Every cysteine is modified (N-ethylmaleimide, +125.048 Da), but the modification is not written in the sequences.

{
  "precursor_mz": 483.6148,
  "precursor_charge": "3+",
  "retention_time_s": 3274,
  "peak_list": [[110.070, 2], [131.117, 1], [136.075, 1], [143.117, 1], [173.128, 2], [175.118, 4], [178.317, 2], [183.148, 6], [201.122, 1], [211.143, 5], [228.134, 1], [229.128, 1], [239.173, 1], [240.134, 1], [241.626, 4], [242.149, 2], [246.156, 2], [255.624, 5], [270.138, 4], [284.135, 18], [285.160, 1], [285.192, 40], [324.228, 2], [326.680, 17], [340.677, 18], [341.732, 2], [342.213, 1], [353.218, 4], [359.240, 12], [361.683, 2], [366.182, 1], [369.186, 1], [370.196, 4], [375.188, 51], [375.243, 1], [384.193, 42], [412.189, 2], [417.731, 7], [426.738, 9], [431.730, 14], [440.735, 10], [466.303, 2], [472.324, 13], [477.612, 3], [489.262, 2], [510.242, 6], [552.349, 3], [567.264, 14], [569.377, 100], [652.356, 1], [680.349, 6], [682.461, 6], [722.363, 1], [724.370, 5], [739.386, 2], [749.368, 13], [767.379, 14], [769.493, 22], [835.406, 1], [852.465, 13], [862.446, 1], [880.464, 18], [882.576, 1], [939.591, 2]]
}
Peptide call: SREHGLSLPLIAR (secure, 99%)
Elemental formula: C63H109N21O18; Calculated mass: 1447.8259 Da; Intensity explained: 86%; Backbone bonds with an ion: 9 of 12; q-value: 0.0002; Precursor neutral mass: 1447.823 Da
Fragment matches:
imm. H: 110.07
internal LS-28: 173.13
y1: 175.12
internal LP-28: 183.15
internal LS: 201.12
internal LP: 211.14
y2-17: 229.13
y2: 246.16
b4^2: 255.62
b5^2: 284.14
y5^2: 285.19
internal LPL: 324.23
b6^2: 340.68
y6^2: 341.73
y3-17: 342.21
y3: 359.24
b7-18^2: 375.19
b7^2: 384.19
b8-18^2: 431.73
b8^2: 440.74
y4: 472.32
precursor-18^3: 477.61
b9^2: 489.26
b4: 510.24
y5-17: 552.35
b5: 567.26
y5: 569.38
a6: 652.36
b6: 680.35
y6: 682.46
a7: 739.39
b7-18: 749.37
b7: 767.38
y7: 769.49
a8: 852.47
b8-18: 862.45
b8: 880.46
y8: 882.58
y9: 939.59

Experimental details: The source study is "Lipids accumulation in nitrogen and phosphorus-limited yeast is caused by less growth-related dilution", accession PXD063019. Species in the dataset: Yarrowia lipolytica and Rhodotorula toruloides. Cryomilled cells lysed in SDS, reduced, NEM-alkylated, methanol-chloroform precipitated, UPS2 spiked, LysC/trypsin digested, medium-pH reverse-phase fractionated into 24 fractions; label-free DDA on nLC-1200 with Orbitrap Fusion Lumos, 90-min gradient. Experimental condition: strain: IFO0880; material: cells; method: label-free data-dependent acquisition, Orbitrap Fusion Lumos. The digesting enzyme was trypsin. The spectra were recorded with HCD fragmentation.